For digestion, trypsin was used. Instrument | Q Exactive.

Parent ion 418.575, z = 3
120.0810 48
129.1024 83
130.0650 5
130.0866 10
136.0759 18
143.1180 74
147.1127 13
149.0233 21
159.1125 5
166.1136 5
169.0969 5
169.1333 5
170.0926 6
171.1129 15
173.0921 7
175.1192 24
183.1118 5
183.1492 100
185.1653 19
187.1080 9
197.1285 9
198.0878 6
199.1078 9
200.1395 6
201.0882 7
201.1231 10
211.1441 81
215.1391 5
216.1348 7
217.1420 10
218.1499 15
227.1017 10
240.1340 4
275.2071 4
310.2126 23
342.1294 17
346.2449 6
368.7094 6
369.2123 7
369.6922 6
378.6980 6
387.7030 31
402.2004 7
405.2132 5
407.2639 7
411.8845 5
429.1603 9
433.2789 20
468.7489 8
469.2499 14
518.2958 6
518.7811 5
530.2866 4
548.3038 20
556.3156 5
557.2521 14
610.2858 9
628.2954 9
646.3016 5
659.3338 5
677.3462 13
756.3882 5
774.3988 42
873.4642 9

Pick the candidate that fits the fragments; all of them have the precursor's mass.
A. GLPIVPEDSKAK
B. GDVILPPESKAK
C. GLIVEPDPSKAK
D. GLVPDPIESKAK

Option: A; peptide: GLPIVPEDSKAK. How many b and y ions match? 11 for A, 6 for B, 7 for C and 7 for D.

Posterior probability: 0.99
Fragment ions: 129.1024 [y1-H2O+]; 143.1180 [a2+]; 774.3988 [y7+]; 387.7030 [y7++]; 310.2126 [internal PIV]; 548.3038 [y5+]; 433.2789 [y4+]; 342.1294 [internal PED]; 218.1499 [y2+]; 171.1129 [b2+]; 557.2521 [internal PEDSK]; 147.1127 [y1+]; 677.3462 [y6+]; 217.1420 [y4++]; 130.0866 [y1-NH3+]; 201.1231 [y2-NH3+]; 873.4642 [y8+]; 628.2954 [internal PEDSKA]; 429.1603 [internal PEDS]; 407.2639 [internal PIVP]; 402.2004 [internal DSKA]; 200.1395 [y2-H2O+]; 378.6980 [y7-H2O++]; 346.2449 [y3+]; 756.3882 [y7-H2O+]; 659.3338 [y6-H2O+]